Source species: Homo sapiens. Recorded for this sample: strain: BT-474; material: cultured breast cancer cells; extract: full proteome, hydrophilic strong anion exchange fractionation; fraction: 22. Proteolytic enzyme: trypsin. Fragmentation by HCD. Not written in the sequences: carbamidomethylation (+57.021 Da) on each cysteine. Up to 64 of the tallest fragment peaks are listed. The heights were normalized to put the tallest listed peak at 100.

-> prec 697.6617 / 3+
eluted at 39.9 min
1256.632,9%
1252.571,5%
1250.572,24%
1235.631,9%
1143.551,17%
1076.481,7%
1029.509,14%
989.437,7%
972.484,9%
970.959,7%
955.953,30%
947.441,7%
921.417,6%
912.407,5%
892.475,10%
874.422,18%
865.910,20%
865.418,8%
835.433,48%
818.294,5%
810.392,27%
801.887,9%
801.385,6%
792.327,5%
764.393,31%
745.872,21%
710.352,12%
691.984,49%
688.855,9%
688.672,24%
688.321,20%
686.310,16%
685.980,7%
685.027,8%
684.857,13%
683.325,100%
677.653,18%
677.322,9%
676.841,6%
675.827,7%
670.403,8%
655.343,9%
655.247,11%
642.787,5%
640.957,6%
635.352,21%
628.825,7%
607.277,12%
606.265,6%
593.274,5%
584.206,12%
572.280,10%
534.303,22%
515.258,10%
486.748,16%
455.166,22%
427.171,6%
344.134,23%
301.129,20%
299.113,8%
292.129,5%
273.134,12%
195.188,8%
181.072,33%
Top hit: (carb)-HYQEAYLNGHAETPVYR, probability 0.99
Precursor error: +1.3 ppm | Share of listed intensity explained: 55% | Species: Homo sapiens | Residues whose order the peaks leave open: P14-R17
Explained peaks:
mz,ion
691.984,precursor-17(3+)
835.433,y7
181.072,b1
764.393,y6
955.953,y16(2+)
810.392,y14(2+)
344.134,b2
534.303,y4
455.166,b3-17
745.872,y13(2+)
635.352,y5
865.910,y15-17(2+)
874.422,y15(2+)
1143.551,y10
486.748,y8(2+)
1029.509,y9
710.352,y12(2+)
584.206,b4-17
655.247,b5-17
572.280,y10(2+)
515.258,y9(2+)
972.484,y8
801.887,y14-17(2+)
1256.632,y11
865.418,y15-18(2+)
628.825,y11(2+)
947.441,y16-17(2+)
801.385,y14-18(2+)
292.129,internal YQ